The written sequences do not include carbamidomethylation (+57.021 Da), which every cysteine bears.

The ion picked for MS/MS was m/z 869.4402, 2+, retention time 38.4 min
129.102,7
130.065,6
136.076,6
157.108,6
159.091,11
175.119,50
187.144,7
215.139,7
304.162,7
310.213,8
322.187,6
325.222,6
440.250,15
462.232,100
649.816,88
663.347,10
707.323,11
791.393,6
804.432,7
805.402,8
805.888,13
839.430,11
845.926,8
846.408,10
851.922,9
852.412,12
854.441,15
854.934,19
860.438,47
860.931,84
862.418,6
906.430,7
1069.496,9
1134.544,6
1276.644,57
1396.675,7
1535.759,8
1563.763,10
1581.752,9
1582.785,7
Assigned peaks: 175.119 y1 +R, 322.187 y2 +F, 804.432 y7, 1276.644 y12, 707.323 y13^2 +D[+21.9819], 805.402 y15^2 +PV, 325.222 b3 +KPV, 462.232 b4 +D[+21.9819], 1563.763 b15, 157.108 y1-H2O, 1535.759 a15, 860.438 precursor-H2O^2, 860.931 precursor-NH3^2, 159.091 Imm-W
Assignment: KPVDWGAASPAVQSFR with a sodium ion in place of a proton (+21.982 Da) (unlocalised)
Posterior probability: 40%
Alternatives: none close
Measured neutral mass: 1736.866 Da

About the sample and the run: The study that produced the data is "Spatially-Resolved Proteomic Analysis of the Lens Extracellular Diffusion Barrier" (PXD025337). Organism of origin: Bos taurus. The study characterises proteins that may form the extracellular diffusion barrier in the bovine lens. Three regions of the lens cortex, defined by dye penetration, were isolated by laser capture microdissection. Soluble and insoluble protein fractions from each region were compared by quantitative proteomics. Recorded for this sample: material: lens cortex (laser capture microdissected). Enzyme: trypsin. The instrument was Q Exactive Plus, and the fragmentation method was HCD.